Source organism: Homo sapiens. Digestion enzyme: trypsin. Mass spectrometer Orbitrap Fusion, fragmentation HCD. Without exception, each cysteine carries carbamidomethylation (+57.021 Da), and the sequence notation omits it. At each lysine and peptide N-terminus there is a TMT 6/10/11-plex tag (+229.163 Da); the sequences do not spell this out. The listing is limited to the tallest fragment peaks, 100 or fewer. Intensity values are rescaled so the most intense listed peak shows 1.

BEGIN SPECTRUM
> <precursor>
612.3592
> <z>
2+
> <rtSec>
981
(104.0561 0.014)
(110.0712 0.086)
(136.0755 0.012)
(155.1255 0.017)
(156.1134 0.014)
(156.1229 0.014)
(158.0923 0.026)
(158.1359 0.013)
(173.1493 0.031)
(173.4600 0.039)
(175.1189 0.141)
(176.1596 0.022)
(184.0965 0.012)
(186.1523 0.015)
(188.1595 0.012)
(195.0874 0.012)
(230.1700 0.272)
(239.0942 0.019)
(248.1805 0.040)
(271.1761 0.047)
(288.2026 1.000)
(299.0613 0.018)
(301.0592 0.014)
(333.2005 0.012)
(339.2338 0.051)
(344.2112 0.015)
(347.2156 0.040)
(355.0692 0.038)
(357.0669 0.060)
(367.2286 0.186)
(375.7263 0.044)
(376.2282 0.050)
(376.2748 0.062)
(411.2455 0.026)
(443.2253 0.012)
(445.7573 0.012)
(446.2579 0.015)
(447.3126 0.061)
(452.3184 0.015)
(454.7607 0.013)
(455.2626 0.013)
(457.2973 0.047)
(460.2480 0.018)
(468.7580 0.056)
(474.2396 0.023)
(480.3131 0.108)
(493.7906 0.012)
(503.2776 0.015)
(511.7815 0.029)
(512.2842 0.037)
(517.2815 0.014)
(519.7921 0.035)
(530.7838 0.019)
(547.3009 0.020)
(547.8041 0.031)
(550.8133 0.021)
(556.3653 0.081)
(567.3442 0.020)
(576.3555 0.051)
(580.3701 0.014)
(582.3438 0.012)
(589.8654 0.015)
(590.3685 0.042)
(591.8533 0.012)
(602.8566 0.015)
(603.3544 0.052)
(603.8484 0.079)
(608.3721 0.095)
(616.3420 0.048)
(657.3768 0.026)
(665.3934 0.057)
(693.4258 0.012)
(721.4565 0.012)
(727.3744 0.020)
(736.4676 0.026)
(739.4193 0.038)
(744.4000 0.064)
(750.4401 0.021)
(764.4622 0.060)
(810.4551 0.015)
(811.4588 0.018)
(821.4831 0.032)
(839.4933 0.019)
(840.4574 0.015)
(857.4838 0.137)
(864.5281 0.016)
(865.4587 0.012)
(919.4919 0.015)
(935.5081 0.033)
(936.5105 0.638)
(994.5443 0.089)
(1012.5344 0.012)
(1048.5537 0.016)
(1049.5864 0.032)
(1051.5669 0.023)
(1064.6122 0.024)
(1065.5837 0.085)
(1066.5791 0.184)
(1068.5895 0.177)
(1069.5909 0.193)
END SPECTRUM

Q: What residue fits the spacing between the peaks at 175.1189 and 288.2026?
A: A gap of 113.0837 fits leucine or isoleucine (L/I), residue mass 113.0841.

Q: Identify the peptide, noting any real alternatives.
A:
1. HLQGVGDLR [0.99]

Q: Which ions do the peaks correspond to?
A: 110.0712 imm(H); 158.0923 y(1)-NH3+; 175.1189 y(1)+; 230.1700 tag ion; 271.1761 y(2)-NH3+; 288.2026 y(2)+; 333.2005 b(4)++; 339.2338 a(1)+; 367.2286 b(1)+; 411.2455 b(6)++; 443.2253 y(4)-NH3+; 452.3184 a(2)+; 460.2480 y(4)+; 468.7580 b(7)++; 480.3131 b(2)+; 603.3544 parent-H2O++; 603.8484 parent-NH3++; 608.3721 b(3)+; 616.3420 y(6)+; 665.3934 b(4)+; 727.3744 y(7)-NH3+; 736.4676 a(5)+; 744.4000 y(7)+; 764.4622 b(5)+; 821.4831 b(6)+; 840.4574 y(8)-NH3+; 857.4838 y(8)+; 919.4919 b(7)-NH3+; 936.5105 b(7)+; 1049.5864 b(8)+
Likely co-fragmented peptide: NIVHGASNAYEAK/3 at m/z 611.34, with 376.2748 y(1)+; 447.3126 y(2)+; 457.2973 b(2)+; 556.3653 b(3)+; 576.3555 y(3)+; 693.4258 b(4)+; 739.4193 y(4)+; 810.4551 y(5)+